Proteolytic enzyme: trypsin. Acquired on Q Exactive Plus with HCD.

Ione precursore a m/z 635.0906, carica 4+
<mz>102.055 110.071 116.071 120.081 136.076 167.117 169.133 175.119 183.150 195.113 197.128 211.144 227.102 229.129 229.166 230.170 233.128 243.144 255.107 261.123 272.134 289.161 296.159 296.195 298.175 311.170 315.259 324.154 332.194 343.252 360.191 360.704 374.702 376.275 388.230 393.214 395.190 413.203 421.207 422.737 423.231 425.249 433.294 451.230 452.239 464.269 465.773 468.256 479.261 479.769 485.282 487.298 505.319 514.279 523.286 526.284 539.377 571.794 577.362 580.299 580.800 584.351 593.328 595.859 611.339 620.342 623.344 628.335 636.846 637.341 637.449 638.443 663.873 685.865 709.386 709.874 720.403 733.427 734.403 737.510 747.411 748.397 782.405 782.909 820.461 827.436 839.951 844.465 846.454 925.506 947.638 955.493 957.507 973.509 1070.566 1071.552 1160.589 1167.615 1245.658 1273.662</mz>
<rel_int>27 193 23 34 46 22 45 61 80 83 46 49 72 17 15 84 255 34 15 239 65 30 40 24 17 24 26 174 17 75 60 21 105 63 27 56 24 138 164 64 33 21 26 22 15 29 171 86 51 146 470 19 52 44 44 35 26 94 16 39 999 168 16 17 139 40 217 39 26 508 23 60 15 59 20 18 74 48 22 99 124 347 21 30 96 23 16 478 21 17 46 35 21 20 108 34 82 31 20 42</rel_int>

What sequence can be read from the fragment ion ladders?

The precursor is at m/z 635.0906, its charge is 4+, and its neutral mass is 2536.333 Da.

y series, read from the C-terminus, beginning at water plus a proton (19.018):
y1 175.119: +156.101 = R
y2 289.161: +114.042 = N
y3 388.230: +99.069 = V
y4 485.282: +97.052 = P
y5 584.351: +99.069 = V
y6 747.411: +163.060 = Y
y7 844.465: +97.054 = P
y8 973.509: +129.044 = E
y9 1070.566: +97.057 = P
y10 1167.615: +97.049 = P
What is left from the last y ion to MH+: 1369.73 = a gap, not read here

b series | from N-terminus | start H+ (1.007):
b2 464.269: +463.262 = maybe A + Y, or F + S, or H + P, after taking off the terminal +229.16; order not shown
b3 611.339: +147.070 = F
b4 748.397: +137.058 = H
b ion 1160.589: +412.192 = a gap, not read here

Across the two ladders, b 1160.589 to the complement of y 1167.615: 210.14 = maybe L/I + P; order not shown

Result: {463.262}FH{412.192}{210.14}PPEPYVPVNR, incomplete where a mass is shown.

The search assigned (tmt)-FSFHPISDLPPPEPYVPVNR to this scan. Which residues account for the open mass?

463.262 Da is (tmt)-FS, whose residues add up to 463.263.
412.192 Da is PISD, whose residues add up to 412.196.
210.14 Da is LP, whose residues add up to 210.137.
Whole peptide: calculated 2536.332 Da, measured 2536.333.

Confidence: confident
Ions assigned:
580.800 → b8^2
637.341 → b9^2
844.465 → y7
485.282 → y4
748.397 → b4
233.128 → internal-PY-CO
261.123 → internal-PY
110.071 → Imm-H
324.154 → internal-PPE
584.351 → y5
421.207 → internal-PPPE
479.769 → b6^2
611.339 → b3
413.203 → internal-PISD
747.411 → y6
1070.566 → y9
374.702 → b4^2
571.794 → b8-H2O^2
468.256 → y4-NH3
230.170 → intact tag
195.113 → internal-PP
1160.589 → b8
183.150 → internal-PI-CO
720.403 → a4
227.102 → internal-PE
272.134 → y2-NH3
422.737 → y7^2
175.119 → y1
360.191 → internal-PYV
685.865 → b10^2
211.144 → internal-PI
197.128 → internal-VP
136.076 → Imm-Y
169.133 → internal-VP-CO
514.279 → b7-H2O^2
523.286 → b7^2
628.335 → b9-H2O^2
955.493 → y8-H2O
526.284 → internal-PISDL
120.081 → Imm-F
243.144 → y4^2
423.231 → b5^2
1167.615 → y10
289.161 → y2
464.269 → b2
102.055 → Imm-E
388.230 → y3
311.170 → internal-PVN
296.195 → internal-VPV
827.436 → b5-H2O
167.117 → internal-PP-CO
846.454 → p^3
973.509 → y8
298.175 → internal-PIS
593.328 → b3-H2O
Further peaks fit a co-eluting peptide: (tmt)-LPVVVPLHSLDEK(tmt) [z=3] - y1 376.275, y2 505.319, b3 539.377, y3 620.342, b4 638.443, y4 733.427, b5 737.510, y5 820.461